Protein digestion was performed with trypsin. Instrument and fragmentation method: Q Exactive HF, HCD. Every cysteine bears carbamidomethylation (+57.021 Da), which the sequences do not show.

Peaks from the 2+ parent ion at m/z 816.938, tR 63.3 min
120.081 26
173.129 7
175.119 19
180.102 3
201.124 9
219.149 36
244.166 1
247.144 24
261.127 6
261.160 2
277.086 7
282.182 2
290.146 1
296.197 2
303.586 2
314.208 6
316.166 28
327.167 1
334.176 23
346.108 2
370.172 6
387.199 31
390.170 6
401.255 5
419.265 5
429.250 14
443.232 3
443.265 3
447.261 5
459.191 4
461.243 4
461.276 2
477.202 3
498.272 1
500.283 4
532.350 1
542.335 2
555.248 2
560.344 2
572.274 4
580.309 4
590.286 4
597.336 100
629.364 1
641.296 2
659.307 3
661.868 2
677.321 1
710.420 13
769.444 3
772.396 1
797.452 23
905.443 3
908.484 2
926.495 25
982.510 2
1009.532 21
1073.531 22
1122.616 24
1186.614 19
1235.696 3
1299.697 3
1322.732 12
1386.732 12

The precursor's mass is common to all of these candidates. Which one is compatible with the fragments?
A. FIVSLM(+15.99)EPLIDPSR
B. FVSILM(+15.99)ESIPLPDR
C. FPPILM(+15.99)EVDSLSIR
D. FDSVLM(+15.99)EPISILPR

B. For the b and y ions, the match counts are 8 for A, 16 for B, 1 for C and 1 for D.

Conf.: confident
Ion assignments:
* 120.081 = immonium F
* 173.129 = internal SI-CO
* 175.119 = y(1)
* 201.124 = internal SI
* 219.149 = a(2)
* 247.144 = b(2)
* 261.127 = internal LM(+15.99)
* 277.086 = internal M(+15.99)E
* 290.146 = y(2)
* 296.197 = internal SIL-H2O
* 314.208 = internal SIL
* 316.166 = b(3)-H2O
* 334.176 = b(3)
* 370.172 = y(3)-NH3
* 387.199 = y(3)
* 390.170 = internal LM(+15.99)E
* 419.265 = a(4)
* 429.250 = b(4)-H2O
* 447.261 = b(4)
* 461.243 = internal SILM(+15.99)
* 477.202 = internal LM(+15.99)ES
* 500.283 = y(4)
* 532.350 = a(5)
* 542.335 = b(5)-H2O
* 560.344 = b(5)
* 580.309 = y(5)-NH3
* 597.336 = y(5)
* 710.420 = y(6)
* 797.452 = y(7)
* 905.443 = b(8)-H2O
* 908.484 = y(8)-H2O
* 926.495 = y(8)
* 1009.532 = y(9)-CH4SO
* 1073.531 = y(9)
* 1122.616 = y(10)-CH4SO
* 1186.614 = y(10)
* 1235.696 = y(11)-CH4SO
* 1299.697 = y(11)
* 1322.732 = y(12)-CH4SO
* 1386.732 = y(12)